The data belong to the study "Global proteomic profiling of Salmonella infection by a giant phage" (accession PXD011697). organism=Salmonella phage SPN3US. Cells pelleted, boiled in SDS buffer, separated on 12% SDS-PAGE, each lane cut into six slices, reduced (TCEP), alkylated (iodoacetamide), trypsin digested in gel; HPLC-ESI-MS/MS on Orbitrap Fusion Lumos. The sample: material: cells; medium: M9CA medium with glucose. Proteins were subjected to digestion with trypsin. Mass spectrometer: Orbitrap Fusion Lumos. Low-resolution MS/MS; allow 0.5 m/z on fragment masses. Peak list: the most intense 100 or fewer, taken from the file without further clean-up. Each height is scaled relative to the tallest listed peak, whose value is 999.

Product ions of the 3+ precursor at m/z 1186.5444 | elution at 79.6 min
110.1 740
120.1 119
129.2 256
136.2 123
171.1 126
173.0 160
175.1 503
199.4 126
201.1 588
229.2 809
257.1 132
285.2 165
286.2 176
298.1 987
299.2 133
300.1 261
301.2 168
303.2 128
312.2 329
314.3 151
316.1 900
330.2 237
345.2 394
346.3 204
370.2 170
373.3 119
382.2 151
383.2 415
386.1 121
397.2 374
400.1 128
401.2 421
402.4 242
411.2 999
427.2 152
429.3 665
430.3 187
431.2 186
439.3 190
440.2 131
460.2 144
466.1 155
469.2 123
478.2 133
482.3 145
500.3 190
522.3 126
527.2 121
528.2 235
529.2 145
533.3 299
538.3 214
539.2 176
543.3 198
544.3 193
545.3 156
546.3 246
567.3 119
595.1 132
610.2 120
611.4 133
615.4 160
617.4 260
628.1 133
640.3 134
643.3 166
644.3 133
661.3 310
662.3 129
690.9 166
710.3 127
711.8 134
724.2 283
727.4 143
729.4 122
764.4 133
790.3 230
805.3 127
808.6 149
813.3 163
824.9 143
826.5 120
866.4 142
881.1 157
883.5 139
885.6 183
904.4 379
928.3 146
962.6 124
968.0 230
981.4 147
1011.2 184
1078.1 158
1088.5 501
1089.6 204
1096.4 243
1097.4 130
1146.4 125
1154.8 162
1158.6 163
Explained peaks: y1 +R 175.1, y2 +Q 303.2, y4 +MV 533.3, y5 +Q 661.3, y7 +NE 904.4, y9 +AL 1088.5, y16^2 968.0, b2 +VE 229.2, b3 +S 316.1, b4 +L 429.3, b5 +V 528.2, b16^2 881.1, y2-18 285.2, y2-17 286.2, b3-18 298.1, b4-18 411.2, a2 201.1, a4 401.2, imm H 110.1, imm F 120.1, b4 13C 430.3, y5 13C 662.3, y9 13C 1089.6
Putative peptide: VESLVPAHC[Carbamidomethyl]EEGSIDHFFENGDALNEQMVQR
Probability: 90%
PTMs: carbamidomethylation on C9
Formula: C151H229N43O53S2
Precursor error: +3.6 ppm
Bond coverage: 12 of 30
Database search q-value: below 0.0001
Measured neutral mass: 3556.611 Da
Order not fixed by the main ion series: V1-E2, P6-D15, F17-D22, A23-L24, N25-E26, M28-V29